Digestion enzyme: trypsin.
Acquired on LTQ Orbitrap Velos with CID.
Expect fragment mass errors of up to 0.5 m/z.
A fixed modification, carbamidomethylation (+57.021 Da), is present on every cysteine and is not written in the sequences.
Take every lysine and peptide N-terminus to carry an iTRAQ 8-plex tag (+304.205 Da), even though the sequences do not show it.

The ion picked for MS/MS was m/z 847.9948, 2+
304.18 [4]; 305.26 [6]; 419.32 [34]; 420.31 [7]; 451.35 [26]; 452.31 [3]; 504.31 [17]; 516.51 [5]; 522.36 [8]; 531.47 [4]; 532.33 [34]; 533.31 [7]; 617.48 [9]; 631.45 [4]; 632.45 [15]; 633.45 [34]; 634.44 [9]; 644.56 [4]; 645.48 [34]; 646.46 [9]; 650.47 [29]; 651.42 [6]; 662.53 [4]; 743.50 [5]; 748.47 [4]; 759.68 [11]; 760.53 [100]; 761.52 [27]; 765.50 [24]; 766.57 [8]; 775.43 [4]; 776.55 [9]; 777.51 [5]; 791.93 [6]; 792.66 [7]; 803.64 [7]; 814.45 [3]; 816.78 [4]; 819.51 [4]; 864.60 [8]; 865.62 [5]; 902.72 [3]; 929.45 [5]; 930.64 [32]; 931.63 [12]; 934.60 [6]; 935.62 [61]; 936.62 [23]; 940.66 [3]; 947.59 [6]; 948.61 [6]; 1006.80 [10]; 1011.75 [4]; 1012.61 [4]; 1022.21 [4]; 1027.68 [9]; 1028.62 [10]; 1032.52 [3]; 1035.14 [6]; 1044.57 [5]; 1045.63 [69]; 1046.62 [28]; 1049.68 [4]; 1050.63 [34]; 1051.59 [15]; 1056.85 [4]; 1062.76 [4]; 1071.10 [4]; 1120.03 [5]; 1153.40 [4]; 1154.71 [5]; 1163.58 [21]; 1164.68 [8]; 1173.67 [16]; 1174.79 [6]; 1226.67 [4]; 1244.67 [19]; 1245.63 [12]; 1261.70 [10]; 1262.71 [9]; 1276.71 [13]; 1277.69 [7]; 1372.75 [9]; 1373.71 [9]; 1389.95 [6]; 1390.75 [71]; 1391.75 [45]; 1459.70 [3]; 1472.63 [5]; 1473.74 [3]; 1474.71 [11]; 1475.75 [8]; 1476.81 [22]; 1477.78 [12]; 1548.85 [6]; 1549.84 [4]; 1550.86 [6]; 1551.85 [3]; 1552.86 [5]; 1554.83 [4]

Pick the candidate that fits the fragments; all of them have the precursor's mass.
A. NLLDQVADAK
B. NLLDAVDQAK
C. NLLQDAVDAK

(B)

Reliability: very strong
Annotation: y1 451.35, y2 522.36, y3 650.47, y4 765.50, y5 864.60, y6 935.62, y7 1050.63, y8 1163.58, y9 1276.71, b1 419.32, b2 532.33, b3 645.48, b4 760.53, b6 930.64, b7 1045.63, b8 1173.67, b9 1244.67, y3-H2O 632.45, y3-NH3 633.45, y4-NH3 748.47, y7-H2O 1032.52, b4-NH3 743.50, b5-NH3 814.45, b7-H2O 1027.68, b7-NH3 1028.62, b9-H2O 1226.67, a3 617.48, a2 or y2-H2O 504.31, b1 isotope 420.31, y1 isotope 452.31, b2 isotope 533.31, y3-NH3 isotope 634.44, b3 isotope 646.46, y3 isotope 651.42, b4 isotope 761.52, y4 isotope 766.57, y5 isotope 865.62, b6 isotope 931.63, y6 isotope 936.62, b7 isotope 1046.62, y7 isotope 1051.59, y8 isotope 1164.68, b8 isotope 1174.79, b9 isotope 1245.63, y9 isotope 1277.69